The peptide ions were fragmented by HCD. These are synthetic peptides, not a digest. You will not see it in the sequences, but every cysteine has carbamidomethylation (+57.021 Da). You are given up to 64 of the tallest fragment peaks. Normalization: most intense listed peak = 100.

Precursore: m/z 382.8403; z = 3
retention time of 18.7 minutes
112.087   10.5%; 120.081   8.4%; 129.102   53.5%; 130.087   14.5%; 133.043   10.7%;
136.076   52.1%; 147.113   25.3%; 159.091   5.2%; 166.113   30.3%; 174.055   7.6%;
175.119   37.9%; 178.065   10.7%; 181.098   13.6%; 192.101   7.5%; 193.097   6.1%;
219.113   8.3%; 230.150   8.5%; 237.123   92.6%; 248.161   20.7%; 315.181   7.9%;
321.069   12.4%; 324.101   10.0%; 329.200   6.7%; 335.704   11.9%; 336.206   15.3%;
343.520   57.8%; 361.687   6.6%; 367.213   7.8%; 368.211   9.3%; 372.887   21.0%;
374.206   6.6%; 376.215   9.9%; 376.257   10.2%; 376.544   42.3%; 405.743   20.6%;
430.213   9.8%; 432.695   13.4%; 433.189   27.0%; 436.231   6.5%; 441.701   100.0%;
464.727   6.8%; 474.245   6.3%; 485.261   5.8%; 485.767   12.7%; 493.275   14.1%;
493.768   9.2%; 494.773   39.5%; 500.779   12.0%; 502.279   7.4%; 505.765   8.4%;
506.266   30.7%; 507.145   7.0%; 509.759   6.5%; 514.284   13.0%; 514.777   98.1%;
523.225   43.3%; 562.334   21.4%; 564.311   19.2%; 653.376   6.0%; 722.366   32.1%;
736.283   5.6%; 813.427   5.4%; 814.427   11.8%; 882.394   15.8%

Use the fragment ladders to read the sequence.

The precursor ion at m/z 382.8403 carries charge 3+, so its neutral mass is 1145.499 Da.

The y-ion series, read from the C-terminus, with a start of 19.018 (water plus a proton):
y1 147.113: +128.095 = K
y2 248.161: +101.048 = T
y3 376.257: +128.096 = K
y4 562.334: +186.077 = W
y5 722.366: +160.032 = C(+57.02)
y6 882.394: +160.028 = C(+57.02)
Taking the last y ion from MH+ leaves 264.11 = a gap, perhaps T + Y

Sequence with mass gaps: [264.11]CCWKTK.

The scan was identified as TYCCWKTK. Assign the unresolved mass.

TY accounts for the 264.11 gap (calc. 264.111).
Peptide mass: 1145.500 Da (calculated).

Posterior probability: 99%
Ion assignments: 129.102 is y1-H2O, 130.087 is y1-NH3, 133.043 is Imm-C(cam), 136.076 is Imm-Y, 147.113 is y1, 159.091 is Imm-W, 230.150 is y2-H2O, 237.123 is a2, 248.161 is y2, 361.687 is y5 2+, 376.257 is y3, 432.695 is y6-H2O 2+, 433.189 is y6-NH3 2+, 441.701 is y6 2+, 507.145 is CCW internal, 562.334 is y4, 722.366 is y5, 882.394 is y6